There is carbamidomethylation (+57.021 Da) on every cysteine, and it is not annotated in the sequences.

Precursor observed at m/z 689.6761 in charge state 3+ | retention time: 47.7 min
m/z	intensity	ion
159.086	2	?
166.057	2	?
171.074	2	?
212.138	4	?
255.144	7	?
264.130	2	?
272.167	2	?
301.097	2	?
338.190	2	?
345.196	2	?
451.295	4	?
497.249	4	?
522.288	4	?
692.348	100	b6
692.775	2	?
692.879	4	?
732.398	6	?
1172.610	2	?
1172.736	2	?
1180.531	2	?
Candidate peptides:
  ATYEARMARLDPSQAMQK [0.45]
  something unlisted [0.55]
Precursor neutral mass: 2066.006 Da

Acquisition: The protein sample was treated with trypsin for digestion.